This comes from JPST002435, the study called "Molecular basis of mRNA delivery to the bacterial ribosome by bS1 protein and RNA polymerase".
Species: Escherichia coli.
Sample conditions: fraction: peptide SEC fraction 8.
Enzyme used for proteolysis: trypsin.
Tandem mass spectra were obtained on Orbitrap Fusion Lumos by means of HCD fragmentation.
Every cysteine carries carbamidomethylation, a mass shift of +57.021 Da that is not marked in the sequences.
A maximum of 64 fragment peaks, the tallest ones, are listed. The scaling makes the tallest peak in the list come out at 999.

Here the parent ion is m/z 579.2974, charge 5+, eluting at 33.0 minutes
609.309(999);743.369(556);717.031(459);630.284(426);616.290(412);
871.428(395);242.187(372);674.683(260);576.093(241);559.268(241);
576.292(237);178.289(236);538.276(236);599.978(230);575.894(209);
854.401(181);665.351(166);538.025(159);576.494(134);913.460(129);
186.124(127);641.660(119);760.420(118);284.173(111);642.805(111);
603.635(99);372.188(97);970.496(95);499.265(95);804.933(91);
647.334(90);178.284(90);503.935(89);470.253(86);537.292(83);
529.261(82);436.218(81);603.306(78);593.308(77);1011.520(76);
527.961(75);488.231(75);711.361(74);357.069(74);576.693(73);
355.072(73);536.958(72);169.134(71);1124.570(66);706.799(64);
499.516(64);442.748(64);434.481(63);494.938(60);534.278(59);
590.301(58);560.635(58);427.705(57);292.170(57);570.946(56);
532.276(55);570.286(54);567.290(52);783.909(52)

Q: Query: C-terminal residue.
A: Lysine (K)

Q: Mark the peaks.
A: 609.309 [b17(3+)] | 743.369 [y5] | 717.031 [y18(3+)] | 630.284 [y4] | 616.290 [b6] | 871.428 [y6] | 674.683 [b19(3+)] | 576.093 [parent-17(5+)+i] | 559.268 [b5] | 576.292 [parent-17(5+)+2i] | 575.894 [parent-17(5+)] | 854.401 [y6-17] | 576.494 [parent-17(5+)+3i] | 913.460 [b17(2+)] | 186.124 [GK internal] | 641.660 [b18(3+)] | 284.173 [y2] | 642.805 [y10(2+)] | 372.188 [y5(2+)] | 970.496 [y7] | 804.933 [b15(2+)] | 503.935 [b14(3+)] | 470.253 [y3] | 537.292 [b15(3+)+i] | 529.261 [b10(2+)] | 436.218 [y6(2+)] | 593.308 [b11(2+)] | 1011.520 [b19(2+)] | 488.231 [b4] | 536.958 [b15(3+)] | 1124.570 [y9] | 534.278 [y8(2+)] | 590.301 [b16(3+)] | 427.705 [y6-17(2+)]

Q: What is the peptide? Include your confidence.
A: RMEAAGKPTDKPNLVCGPVQICWHK
Probability: 99%